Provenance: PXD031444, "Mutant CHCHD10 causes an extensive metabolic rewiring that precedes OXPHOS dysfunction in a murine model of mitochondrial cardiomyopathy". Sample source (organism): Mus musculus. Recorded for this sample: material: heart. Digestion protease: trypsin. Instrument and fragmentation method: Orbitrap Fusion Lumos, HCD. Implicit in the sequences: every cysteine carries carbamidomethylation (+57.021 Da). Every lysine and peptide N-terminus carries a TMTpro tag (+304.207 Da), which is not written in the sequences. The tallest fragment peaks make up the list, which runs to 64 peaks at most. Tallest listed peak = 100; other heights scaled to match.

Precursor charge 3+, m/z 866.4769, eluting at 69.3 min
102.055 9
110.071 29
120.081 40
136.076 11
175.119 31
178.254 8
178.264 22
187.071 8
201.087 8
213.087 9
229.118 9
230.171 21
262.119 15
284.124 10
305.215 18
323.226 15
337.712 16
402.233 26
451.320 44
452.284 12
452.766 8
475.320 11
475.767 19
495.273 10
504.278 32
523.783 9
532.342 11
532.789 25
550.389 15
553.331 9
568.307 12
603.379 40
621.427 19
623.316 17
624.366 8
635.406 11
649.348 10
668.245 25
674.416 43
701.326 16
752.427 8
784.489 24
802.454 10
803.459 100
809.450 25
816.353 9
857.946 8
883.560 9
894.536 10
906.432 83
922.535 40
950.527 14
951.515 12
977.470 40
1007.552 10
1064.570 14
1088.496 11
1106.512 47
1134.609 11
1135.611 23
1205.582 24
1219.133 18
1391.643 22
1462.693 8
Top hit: FTAQGLPDLN[Deamidated]HSQVYAVK (confidence 0.75); alternatively FTAQGLPDLNHSQ[Deamidated]VYAVK (confidence 0.15)
Protein: Regulator of nonsense transcripts 1 (Upf1, Q9EPU0)
Residues: 469-486
Neutral mass: 2596.409 Da
Peak labels, assuming the first: y1 (451.320), y2 (550.389), y3 (621.427), y4 (784.489), y5 (883.560), b1 (452.284), b2 (553.331), b3 (624.366), b4 (752.427), b5 (809.450), b6 (922.535), b8 (1134.609), b13²⁺ (857.946), y17-H2O²⁺ (1064.570), a6 (894.536), H immonium (110.071), F immonium (120.081), Y immonium (136.076), intact tag (305.215)